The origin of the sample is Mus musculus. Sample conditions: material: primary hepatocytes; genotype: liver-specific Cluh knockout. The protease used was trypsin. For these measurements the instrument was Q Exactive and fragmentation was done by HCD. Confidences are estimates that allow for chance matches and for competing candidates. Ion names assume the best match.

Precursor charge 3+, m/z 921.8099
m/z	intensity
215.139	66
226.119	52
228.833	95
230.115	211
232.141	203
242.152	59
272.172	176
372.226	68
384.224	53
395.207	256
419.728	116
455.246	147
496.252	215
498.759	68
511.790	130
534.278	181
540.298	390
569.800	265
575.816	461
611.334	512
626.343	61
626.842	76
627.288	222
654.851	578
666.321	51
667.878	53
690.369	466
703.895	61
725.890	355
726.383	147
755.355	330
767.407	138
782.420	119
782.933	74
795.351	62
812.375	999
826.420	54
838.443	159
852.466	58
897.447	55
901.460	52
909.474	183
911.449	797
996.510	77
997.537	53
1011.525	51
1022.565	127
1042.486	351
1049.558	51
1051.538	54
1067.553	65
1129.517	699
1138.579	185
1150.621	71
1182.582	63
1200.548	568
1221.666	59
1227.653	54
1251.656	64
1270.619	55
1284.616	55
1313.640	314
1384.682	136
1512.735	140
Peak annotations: internal APG 226.119, b3 230.115, y2 232.141, internal VAA 242.152, y3 395.207, y4 496.252, y5 627.288, b9-H2O 666.321, b10 755.355, y7-NH3 795.351, y7 812.375, b11 826.420, b12 897.447, y8 911.449, b13 996.510, y9 1042.486, b14-H2O 1049.558, b14 1067.553, y10 1129.517, b15 1138.579, y11 1200.548, b16 1251.656, y12 1313.640, y13 1384.682, y15 1512.735
Assignment: SAAPGGGSVAAAVAALGAALASMVGQMTYGR
Match probability: 90%
Lower-ranked matches: n/a
Precursor error: +8.5 ppm | Explained intensity: 51% | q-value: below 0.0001 | Source protein: Formimidoyltransferase-cyclodeaminase (Ftcd, Q91XD4) | Residues: 351-381 | Taxon: Mus musculus | Order not shown by the fragments: S1-A3, P4-A10, G17-A18, G25-Q26, G30-R31